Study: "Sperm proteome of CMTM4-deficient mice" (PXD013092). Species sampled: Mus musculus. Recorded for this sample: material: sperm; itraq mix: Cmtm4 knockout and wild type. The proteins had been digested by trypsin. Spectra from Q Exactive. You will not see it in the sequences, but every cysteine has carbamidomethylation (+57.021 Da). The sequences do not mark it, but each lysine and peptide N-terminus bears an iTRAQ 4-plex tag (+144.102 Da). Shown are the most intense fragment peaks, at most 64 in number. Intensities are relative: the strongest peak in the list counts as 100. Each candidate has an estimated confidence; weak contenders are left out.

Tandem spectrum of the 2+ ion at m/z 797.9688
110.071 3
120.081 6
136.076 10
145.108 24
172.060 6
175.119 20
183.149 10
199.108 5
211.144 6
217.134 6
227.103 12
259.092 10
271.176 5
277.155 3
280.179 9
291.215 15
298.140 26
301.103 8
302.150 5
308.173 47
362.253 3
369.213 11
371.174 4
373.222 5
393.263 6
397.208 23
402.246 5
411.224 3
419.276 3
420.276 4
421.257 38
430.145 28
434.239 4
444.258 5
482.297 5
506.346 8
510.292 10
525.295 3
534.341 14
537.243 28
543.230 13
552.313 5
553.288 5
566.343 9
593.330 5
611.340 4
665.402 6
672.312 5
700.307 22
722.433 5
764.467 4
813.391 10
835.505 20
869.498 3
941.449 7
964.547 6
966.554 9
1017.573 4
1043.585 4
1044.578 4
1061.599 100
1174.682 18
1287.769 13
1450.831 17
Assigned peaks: 175.119 is y(1) +R; 552.313 is y(4) +TYI; 665.402 is y(5) +I; 764.467 is y(6) +V; 835.505 is y(7) +A; 964.547 is y(8) +E; 1061.599 is y(9) +P; 1174.682 is y(10) +L; 1287.769 is y(11) +L; 308.173 is b(1) +Y; 421.257 is b(2) +L; 534.341 is b(3) +L; 271.176 is y(2)-NH3; 434.239 is y(3)-NH3; 1043.585 is y(9)-H2O; 1044.578 is y(9)-NH3; 280.179 is a(1); 393.263 is a(2); 506.346 is a(3); 183.149 is internal LP-CO; 199.108 is internal PE-CO; 211.144 is internal LP; 227.103 is internal PE; 277.155 is internal YI; 298.140 is internal PEA; 397.208 is internal PEAV; 411.224 is internal LPEA; 510.292 is internal PEAVI; 611.340 is internal PEAVIT; 136.076 is Y immonium; 145.108 is intact tag
ID: YLLPEAVITYIR - very high, 99%
Modified residues: only the fixed ones
Elemental formula: C74[13C]3H123N16[15N]O19
Theoretical neutral mass: 1593.9252 Da
Mass error: -1.4 ppm
Share of listed intensity explained: 63%
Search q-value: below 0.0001
From protein: Nicotinamide/nicotinic acid mononucleotide adenylyltransferase 3 (Nmnat3, Q99JR6)
Residues: 216-227
Species: Mus musculus